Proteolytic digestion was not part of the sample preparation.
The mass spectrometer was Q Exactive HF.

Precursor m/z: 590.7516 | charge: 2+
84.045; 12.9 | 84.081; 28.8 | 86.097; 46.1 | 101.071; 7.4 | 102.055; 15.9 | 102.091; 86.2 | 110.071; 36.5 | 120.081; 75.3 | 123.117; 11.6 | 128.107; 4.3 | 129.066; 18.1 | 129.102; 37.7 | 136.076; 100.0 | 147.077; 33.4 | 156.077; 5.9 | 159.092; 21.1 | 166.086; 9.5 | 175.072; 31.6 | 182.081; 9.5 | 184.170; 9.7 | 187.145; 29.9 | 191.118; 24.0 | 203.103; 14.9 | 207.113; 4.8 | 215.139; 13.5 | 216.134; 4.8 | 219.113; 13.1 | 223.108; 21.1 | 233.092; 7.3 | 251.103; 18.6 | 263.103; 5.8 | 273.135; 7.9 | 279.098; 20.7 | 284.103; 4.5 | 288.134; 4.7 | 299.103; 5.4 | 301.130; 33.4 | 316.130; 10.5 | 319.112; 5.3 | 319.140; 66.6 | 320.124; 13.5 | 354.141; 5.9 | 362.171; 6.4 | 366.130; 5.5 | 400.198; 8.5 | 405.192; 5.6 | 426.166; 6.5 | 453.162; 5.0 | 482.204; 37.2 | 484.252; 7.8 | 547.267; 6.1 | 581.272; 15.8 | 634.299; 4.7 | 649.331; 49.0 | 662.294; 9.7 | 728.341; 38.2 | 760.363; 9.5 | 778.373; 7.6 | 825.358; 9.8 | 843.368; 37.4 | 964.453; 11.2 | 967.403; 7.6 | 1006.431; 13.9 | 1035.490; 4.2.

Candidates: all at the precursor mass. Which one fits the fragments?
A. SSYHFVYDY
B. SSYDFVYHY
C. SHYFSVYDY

Candidate B, SSYDFVYHY.

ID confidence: 99%
What each peak is: 110.071 (immonium H); 120.081 (immonium F); 136.076 (immonium Y); 147.077 (a2); 175.072 (b2); 182.081 (y1); 223.108 (internal SY-CO); 233.092 (internal SY-H2O); 251.103 (internal SY); 263.103 (internal DF); 279.098 (internal YD); 301.130 (y2-H2O); 319.140 (y2); 320.124 (b3-H2O); 362.171 (internal DFV); 366.130 (internal SYD); 400.198 (internal VYH); 426.166 (internal YDF); 453.162 (b4); 482.204 (y3); 547.267 (internal FVYH); 581.272 (y4); 728.341 (y5); 825.358 (y6-H2O); 843.368 (y6); 1006.431 (y7)